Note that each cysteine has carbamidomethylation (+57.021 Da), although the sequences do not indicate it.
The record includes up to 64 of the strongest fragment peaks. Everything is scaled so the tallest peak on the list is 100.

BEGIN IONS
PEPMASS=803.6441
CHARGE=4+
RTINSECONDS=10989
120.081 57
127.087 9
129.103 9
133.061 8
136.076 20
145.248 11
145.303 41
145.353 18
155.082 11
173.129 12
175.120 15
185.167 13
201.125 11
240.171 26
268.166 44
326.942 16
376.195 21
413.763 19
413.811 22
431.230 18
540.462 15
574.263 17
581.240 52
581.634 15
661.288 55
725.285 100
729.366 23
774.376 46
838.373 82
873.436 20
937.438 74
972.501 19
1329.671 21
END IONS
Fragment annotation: 127.087 = a1, 136.076 = imm. Y, 155.082 = b1, 173.129 = internal IS-CO, 175.120 = y1, 201.125 = internal IS, 240.171 = a2, 268.166 = b2, 376.195 = y3, 431.230 = b3, 574.263 = y5-CH4SO, 661.288 = y6-CH4SO, 725.285 = y6, 729.366 = b11++, 774.376 = y7-CH4SO, 838.373 = y7, 937.438 = y8, 1329.671 = b10
Putative IDs:
1. [Delta:H(2)C(2)]-QLYEEEIRELQSQISDTSVVLSM[Oxidation]DNSR (prob. 40%)
2. anything else (prob. 60%)

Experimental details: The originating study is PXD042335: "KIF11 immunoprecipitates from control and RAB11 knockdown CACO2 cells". The sample was prepared from Homo sapiens. The sample: strain: Caco2; material: cell lysate immunoprecipitate; genotype: RAB11 knockdown; treatment: anti-KIF11 immunoprecipitation. The digestion used trypsin. Tandem mass spectra were obtained on Q Exactive HF by means of HCD fragmentation.